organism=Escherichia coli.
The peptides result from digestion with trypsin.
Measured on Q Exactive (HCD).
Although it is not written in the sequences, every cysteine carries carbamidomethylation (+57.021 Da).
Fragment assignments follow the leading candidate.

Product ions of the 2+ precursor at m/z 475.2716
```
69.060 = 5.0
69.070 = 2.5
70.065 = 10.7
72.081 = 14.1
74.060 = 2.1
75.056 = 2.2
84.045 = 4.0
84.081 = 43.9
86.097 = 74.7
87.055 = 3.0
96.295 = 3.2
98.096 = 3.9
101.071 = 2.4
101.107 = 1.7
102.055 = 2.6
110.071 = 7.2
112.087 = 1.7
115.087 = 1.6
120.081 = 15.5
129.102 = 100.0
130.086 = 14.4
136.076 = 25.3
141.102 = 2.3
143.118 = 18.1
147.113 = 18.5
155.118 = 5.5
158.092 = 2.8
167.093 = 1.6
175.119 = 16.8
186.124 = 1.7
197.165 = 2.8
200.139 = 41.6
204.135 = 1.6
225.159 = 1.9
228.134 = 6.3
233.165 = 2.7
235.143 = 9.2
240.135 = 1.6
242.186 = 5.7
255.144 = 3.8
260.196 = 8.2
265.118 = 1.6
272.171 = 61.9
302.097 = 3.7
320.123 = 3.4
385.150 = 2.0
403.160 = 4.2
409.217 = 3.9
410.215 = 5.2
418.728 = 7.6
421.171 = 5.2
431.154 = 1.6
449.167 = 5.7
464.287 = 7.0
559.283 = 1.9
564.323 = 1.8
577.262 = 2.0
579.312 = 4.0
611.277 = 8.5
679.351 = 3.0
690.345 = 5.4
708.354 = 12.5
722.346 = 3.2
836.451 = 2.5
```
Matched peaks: 84.045 E-H2O immonium, 84.081 K-NH3 immonium, 86.097 L/I immonium, 101.107 K immonium, 102.055 E immonium, 120.081 F immonium, 129.102 y1-H2O+, 130.086 y1-NH3+, 147.113 y1+, 225.159 b2-NH3+, 242.186 b2+, 260.196 y2+, 302.097 internal EN[Deamidated]G, 320.123 internal N[Deamidated]GF, 410.215 y7-NH3++, 418.728 y7++, 449.167 internal EN[Deamidated]GF, 464.287 y4+, 579.312 y5+, 690.345 b6+, 708.354 y6+, 836.451 y7+
Suggested sequence: LKEN[Deamidated]GFIK
Chance of being right: 99%
Alternatives: none in contention
Monoisotopic mass: 948.5280 Da; Error: +0.6 ppm; Explained intensity: 53%; Backbone bonds with an ion: 6 of 7; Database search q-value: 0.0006; Protein: Methionine--tRNA ligase (metG, Q8X7E7); Protein positions: 114-121; Organism: Escherichia coli; Neutral mass: 948.529 Da; Order taken from the database: G5-F6